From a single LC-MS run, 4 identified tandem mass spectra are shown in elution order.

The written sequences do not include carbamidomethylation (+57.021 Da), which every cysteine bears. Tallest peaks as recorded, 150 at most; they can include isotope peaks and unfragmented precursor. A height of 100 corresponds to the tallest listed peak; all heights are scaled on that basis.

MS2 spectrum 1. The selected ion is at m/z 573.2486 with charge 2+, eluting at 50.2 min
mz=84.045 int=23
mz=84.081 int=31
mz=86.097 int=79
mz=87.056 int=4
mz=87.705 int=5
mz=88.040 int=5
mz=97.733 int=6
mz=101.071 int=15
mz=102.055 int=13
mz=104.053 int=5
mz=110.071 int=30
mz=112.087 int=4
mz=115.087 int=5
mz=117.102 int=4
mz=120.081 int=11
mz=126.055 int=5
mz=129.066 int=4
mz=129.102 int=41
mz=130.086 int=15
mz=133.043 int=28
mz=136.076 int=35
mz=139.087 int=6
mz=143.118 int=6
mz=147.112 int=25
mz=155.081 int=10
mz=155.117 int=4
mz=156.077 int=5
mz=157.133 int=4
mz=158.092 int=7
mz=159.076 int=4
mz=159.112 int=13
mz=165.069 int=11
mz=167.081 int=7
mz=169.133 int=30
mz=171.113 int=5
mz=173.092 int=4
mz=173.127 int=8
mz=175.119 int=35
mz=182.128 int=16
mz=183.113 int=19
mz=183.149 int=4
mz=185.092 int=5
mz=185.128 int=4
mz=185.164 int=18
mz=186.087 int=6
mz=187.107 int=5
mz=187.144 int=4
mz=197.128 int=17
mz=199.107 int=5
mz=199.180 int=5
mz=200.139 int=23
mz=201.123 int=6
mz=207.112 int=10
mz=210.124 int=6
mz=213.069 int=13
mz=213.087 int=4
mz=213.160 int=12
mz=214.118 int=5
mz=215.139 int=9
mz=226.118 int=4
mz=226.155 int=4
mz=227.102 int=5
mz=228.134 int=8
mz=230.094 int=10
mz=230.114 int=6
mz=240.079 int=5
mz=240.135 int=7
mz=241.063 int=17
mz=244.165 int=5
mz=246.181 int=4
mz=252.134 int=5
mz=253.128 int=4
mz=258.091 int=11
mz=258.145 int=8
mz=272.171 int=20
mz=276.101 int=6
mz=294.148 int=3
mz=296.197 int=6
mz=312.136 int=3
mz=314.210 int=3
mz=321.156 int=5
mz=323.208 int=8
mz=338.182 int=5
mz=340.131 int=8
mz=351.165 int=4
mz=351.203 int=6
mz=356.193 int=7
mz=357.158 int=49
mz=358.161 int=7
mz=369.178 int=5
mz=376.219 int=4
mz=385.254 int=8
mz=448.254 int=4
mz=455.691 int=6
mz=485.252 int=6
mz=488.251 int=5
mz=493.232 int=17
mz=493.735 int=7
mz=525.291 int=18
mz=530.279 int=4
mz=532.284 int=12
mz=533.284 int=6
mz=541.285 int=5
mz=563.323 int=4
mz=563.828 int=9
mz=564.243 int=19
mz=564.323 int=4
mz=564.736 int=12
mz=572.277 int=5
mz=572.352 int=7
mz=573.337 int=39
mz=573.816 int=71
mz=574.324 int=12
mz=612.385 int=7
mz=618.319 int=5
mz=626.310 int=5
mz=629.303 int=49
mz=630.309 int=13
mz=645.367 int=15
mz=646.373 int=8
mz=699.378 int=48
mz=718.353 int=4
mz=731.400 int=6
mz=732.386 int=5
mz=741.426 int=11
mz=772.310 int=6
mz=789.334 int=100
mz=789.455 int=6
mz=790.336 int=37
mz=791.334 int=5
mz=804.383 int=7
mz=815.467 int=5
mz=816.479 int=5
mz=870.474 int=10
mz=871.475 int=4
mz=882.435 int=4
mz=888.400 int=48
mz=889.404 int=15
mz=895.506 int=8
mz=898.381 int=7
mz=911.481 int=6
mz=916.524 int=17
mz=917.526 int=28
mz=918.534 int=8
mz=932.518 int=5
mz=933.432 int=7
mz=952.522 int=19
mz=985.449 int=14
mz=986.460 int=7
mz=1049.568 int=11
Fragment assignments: 175.119 (y1 +R); 338.182 (y2 +Y); 485.252 (y3 +F); 629.303 (y5 +GS); 789.334 (y6 +C); 888.400 (y7 +V); 985.449 (y8 +P); 493.232 (y8 2+); 258.091 (b2 +CP); 357.158 (b3 +V); 158.092 (y1-NH3); 321.156 (y2-NH3); 772.310 (y6-NH3); 240.079 (b2-H2O); 133.043 (a1); 230.094 (a2); 564.243 (p-H2O 2+); 564.736 (p-NH3 2+); 112.087 (Imm-R-NH3); 120.081 (Imm-F); 136.076 (Imm-Y); 358.161 (b3 M+1); 493.735 (y8 2+ M+1); 630.309 (y5 M+1); 790.336 (y6 M+1); 791.334 (y6 M+2); 889.404 (y7 M+1); 986.460 (y8 M+1)
Interpretation: CPVCGSFYR (0.99)
Modified residues: only the fixed ones
Formula: C49H72N14O14S2
Share of listed intensity explained: 31%
Precursor neutral mass: 1144.483 Da

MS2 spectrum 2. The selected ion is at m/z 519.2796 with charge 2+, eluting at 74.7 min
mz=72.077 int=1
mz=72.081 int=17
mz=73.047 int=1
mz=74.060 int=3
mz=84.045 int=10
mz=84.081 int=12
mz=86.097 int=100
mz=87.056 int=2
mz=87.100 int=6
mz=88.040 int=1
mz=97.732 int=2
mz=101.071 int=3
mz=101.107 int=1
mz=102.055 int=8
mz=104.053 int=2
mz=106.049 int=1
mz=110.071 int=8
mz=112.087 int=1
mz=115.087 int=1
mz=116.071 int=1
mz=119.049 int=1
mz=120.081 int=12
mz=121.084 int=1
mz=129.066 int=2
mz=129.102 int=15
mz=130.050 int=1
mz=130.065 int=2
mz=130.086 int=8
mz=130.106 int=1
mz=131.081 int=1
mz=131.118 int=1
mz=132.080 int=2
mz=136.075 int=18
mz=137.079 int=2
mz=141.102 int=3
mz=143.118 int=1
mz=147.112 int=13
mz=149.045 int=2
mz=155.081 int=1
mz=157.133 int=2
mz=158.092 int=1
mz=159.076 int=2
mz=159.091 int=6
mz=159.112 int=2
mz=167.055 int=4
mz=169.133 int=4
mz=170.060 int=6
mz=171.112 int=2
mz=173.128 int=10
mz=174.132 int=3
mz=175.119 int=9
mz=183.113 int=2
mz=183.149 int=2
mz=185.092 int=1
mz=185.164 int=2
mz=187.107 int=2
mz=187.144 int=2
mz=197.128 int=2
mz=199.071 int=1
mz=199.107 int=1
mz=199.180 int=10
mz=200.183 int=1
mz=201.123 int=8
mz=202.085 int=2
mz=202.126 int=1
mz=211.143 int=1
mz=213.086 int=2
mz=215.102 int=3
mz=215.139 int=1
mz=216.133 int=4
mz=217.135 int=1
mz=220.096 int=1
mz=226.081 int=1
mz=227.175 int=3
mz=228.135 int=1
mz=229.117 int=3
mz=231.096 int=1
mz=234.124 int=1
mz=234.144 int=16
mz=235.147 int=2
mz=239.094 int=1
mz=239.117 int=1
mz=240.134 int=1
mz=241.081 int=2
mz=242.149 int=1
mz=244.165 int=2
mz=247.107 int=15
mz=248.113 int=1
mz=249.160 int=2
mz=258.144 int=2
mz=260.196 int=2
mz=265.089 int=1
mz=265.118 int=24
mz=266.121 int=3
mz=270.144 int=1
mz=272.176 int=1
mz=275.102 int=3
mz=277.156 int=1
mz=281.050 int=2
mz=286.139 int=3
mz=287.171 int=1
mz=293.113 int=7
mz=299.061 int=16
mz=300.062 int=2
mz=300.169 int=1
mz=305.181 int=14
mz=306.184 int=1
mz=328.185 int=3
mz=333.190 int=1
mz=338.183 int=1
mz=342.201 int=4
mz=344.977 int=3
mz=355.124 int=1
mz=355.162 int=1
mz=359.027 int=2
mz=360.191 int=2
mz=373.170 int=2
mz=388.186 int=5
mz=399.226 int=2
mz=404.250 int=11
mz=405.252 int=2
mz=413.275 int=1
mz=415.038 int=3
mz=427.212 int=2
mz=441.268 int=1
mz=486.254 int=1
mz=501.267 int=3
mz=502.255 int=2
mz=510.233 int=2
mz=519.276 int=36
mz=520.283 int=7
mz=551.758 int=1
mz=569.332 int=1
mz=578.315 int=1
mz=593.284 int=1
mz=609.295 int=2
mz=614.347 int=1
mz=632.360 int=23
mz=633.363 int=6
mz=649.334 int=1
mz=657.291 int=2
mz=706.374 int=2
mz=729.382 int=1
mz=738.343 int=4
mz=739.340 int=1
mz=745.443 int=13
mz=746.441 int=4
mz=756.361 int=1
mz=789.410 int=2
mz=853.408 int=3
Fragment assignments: 147.112 (y1 +K); 234.144 (y2 +S); 305.181 (y3 +A); 404.250 (y4 +V); 632.360 (y6 +ID); 745.443 (y7 +L); 293.113 (b2 +EY); 129.102 (y1-H2O); 130.086 (y1-NH3); 216.133 (y2-H2O); 287.171 (y3-H2O); 502.255 (y5-NH3); 614.347 (y6-H2O); 275.102 (b2-H2O); 388.186 (b3-H2O); 501.267 (b4-H2O); 102.055 (a1); 265.118 (a2); 519.276 (p 2+); 131.081 (internal AS-CO); 143.118 (internal VA-CO); 159.076 (internal AS); 171.112 (internal VA); 187.107 (internal DV-CO); 199.180 (internal LI-CO); 201.123 (internal ID-CO); 215.102 (internal DV); 227.175 (internal LI); 229.117 (internal ID); 240.134 (internal VAS-H2O); 249.160 (internal YL-CO); 258.144 (internal VAS); 277.156 (internal YL); 286.139 (internal DVA); 328.185 (internal IDV); 342.201 (internal LID); 373.170 (internal DVAS); 399.226 (internal IDVA); 441.268 (internal LIDV); 72.081 (Imm-V); 84.045 (Imm-E-H2O); 84.081 (Imm-K-NH3); 86.097 (Imm-L/I); 88.040 (Imm-D); 101.107 (Imm-K); 136.075 (Imm-Y); 87.100 (Imm-L/I M+1); 137.079 (Imm-Y M+1); 200.183 (internal LI-CO M+1); 202.126 (internal ID-CO M+1); 217.135 (y2-H2O M+1); 235.147 (y2 M+1); 266.121 (a2 M+1); 306.184 (y3 M+1); 405.252 (y4 M+1); 633.363 (y6 M+1); 746.441 (y7 M+1)
Interpretation: EYLIDVASK (0.99)
Modified residues: none
Formula: C47H76N10O16
Share of listed intensity explained: 68%
Precursor neutral mass: 1036.545 Da

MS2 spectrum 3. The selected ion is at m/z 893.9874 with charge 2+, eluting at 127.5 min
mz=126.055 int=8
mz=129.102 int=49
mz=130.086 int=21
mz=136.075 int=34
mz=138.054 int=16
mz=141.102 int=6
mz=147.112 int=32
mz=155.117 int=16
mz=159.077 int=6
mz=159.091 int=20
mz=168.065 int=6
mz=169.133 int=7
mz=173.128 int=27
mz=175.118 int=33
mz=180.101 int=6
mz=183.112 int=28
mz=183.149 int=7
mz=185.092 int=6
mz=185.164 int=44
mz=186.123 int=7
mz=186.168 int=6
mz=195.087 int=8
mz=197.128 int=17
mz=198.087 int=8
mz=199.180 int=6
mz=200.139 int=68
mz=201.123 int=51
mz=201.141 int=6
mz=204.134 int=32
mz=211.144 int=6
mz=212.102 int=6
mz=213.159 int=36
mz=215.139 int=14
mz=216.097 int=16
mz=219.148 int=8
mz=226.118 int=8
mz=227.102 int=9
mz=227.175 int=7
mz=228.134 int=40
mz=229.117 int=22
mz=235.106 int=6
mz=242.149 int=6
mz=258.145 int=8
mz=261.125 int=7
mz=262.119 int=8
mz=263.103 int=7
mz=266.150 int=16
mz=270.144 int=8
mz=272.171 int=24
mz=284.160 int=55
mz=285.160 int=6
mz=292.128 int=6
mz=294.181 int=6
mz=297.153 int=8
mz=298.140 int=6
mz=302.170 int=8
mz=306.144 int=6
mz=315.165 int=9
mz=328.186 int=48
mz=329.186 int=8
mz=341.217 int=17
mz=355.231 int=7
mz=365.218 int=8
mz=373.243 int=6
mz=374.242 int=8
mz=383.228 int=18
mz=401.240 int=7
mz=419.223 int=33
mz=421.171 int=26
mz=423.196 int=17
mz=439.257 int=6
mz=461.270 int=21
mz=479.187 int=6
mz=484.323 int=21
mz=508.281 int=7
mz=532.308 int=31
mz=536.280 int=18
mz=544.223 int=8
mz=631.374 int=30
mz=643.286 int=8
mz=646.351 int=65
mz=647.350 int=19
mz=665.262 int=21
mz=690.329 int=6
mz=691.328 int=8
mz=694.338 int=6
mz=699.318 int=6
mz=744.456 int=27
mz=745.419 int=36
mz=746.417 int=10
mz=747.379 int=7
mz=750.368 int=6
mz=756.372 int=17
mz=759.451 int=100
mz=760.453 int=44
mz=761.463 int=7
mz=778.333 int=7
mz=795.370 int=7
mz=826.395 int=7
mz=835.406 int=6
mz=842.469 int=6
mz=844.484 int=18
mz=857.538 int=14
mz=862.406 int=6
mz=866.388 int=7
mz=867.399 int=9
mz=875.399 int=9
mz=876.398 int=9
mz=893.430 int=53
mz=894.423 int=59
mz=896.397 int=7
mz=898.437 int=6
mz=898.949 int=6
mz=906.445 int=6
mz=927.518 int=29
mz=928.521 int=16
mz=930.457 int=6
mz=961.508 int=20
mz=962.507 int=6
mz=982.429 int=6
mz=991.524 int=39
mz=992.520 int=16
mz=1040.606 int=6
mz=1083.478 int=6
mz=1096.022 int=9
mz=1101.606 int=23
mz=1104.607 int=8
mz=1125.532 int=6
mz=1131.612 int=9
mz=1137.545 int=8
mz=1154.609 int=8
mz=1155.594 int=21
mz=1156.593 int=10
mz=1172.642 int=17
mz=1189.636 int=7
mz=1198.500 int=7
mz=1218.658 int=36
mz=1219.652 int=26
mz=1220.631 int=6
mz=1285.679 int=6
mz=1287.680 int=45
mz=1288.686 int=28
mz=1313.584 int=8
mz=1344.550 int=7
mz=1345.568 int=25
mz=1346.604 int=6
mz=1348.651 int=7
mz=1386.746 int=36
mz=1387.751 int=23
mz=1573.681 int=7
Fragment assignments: 147.112 (y1 +K); 204.134 (y2 +G); 419.223 (y4 +SQ); 532.308 (y5 +L); 631.374 (y6 +V); 744.456 (y7 +I); 857.538 (y8 +I); 1101.606 (y10 +DE); 1172.642 (y11 +A); 1287.680 (y12 +D); 1386.746 (y13 +V); 201.123 (b2 +LS); 302.170 (b3 +T); 401.240 (b4 +V); 129.102 (y1-H2O); 130.086 (y1-NH3); 186.123 (y2-H2O); 315.165 (y3-NH3); 183.112 (b2-H2O); 284.160 (b3-H2O); 383.228 (b4-H2O); 173.128 (a2); 373.243 (a4); 285.160 (b3-H2O M+1); 1288.686 (y12 M+1); 1387.751 (y13 M+1)
Interpretation: LSTVVDADEIIVLSQGK (0.90)
Modified residues: none
Formula: C78H135N19O28
Share of listed intensity explained: 27%
Precursor neutral mass: 1785.960 Da

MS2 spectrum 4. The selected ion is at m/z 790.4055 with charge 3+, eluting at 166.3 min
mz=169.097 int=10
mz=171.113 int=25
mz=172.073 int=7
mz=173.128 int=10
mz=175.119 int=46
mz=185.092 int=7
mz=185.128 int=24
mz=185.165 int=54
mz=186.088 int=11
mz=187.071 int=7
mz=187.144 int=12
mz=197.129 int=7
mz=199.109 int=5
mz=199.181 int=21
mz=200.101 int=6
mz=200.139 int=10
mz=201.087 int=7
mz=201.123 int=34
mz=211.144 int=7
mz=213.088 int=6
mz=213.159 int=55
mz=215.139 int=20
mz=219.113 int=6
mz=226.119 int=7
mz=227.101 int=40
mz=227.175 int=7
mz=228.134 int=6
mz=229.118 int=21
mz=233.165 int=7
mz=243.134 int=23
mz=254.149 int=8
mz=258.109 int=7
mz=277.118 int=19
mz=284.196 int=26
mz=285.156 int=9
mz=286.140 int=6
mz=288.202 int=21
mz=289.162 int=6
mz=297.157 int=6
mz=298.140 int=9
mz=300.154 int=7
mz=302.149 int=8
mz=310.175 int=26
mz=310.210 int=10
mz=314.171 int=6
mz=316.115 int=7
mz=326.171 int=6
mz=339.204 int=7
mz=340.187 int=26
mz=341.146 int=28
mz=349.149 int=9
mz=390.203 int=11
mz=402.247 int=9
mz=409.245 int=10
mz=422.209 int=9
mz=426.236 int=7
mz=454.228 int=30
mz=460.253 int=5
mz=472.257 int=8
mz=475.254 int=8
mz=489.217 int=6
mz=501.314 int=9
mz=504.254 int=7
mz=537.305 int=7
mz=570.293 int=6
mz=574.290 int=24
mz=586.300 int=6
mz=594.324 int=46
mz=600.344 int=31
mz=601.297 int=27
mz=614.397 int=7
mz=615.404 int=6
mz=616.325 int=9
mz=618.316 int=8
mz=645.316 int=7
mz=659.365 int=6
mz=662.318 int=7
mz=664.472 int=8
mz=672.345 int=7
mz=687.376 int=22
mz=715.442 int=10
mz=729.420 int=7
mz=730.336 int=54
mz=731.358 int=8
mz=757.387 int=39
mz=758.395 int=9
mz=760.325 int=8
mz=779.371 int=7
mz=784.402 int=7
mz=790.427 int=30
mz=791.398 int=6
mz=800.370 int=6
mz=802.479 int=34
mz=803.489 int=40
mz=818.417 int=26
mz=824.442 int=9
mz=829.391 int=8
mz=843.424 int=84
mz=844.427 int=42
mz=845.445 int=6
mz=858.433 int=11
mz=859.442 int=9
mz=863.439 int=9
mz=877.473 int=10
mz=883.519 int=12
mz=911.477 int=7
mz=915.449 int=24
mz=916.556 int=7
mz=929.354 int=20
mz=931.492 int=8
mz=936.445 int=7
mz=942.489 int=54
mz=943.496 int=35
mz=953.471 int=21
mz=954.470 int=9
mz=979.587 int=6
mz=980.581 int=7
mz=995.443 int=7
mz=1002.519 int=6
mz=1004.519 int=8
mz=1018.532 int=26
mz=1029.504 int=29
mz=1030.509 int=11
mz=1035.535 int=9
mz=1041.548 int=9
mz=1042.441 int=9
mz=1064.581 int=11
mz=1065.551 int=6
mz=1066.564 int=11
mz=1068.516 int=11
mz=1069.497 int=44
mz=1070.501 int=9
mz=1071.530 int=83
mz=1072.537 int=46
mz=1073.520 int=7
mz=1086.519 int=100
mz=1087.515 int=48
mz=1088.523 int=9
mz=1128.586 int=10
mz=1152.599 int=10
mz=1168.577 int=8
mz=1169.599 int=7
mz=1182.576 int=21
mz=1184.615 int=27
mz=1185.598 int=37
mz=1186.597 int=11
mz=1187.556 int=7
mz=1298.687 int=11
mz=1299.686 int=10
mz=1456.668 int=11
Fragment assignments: 310.175 (y2 +YK); 409.245 (y3 +V); 537.305 (y4 +Q); 594.324 (y5 +G); 757.387 (y6 +Y); 858.433 (y7 +T); 915.449 (y8 +G); 1029.504 (y9 +N); 1086.519 (y10 +G); 1185.598 (y11 +V); 1298.687 (y12 +L); 213.088 (b2 +DP); 341.146 (b4 +AG); 454.228 (b5 +I); 601.297 (b6 +F); 730.336 (b7 +E); 843.424 (b8 +L); 942.489 (b9 +V); 1071.530 (b10 +E); 1184.615 (b11 +L); 1068.516 (y10-H2O); 1069.497 (y10-NH3); 185.092 (a2); 426.236 (a5); 784.402 (p-H2O 3+); 169.097 (internal PA); 171.113 (internal GI); 172.073 (internal GN); 185.165 (internal LV-CO); 186.088 (internal GQ); 200.139 (internal QV-CO); 201.123 (internal VE-CO); 213.159 (internal LV); 215.139 (internal EL-CO); 226.119 (internal PAG); 228.134 (internal QV); 229.118 (internal VE); 243.134 (internal EL); 277.118 (internal FE); 285.156 (internal GQV); 339.204 (internal PAGI); 349.149 (internal YGQ); 390.203 (internal IFE); 758.395 (y6 M+1); 844.427 (b8 M+1); 859.442 (y7 M+1); 943.496 (b9 M+1); 1030.509 (y9 M+1); 1070.501 (y10-NH3 M+1); 1072.537 (b10 M+1); 1087.515 (y10 M+1); 1088.523 (y10 M+2); 1186.597 (y11 M+1); 1299.686 (y12 M+1)
Interpretation: DPAGIFELVELVGNGTYGQVYK (0.99)
Modified residues: none
Formula: C109H165N25O34
Share of listed intensity explained: 56%
Precursor neutral mass: 2368.195 Da

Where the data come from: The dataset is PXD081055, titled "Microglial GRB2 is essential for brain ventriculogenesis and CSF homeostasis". Source species: Mus musculus. The study asks how loss of the adaptor protein GRB2 in microglia affects brain development and cerebrospinal fluid homeostasis. Whole brains from control (Grb2 fl/fl) mice and hydrocephalic mice with microglia-specific Grb2 deletion (Cx3cr1-Cre Grb2 fl/fl) were compared by label-free proteomics. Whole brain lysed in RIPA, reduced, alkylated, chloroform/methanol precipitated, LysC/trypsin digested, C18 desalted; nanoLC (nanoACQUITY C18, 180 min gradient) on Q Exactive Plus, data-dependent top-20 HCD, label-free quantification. Sample conditions: material: whole brain; genotype: wild type (Grb2 fl/fl control). Digestion of the proteins employed trypsin. Spectra were recorded on Q Exactive Plus using HCD fragmentation.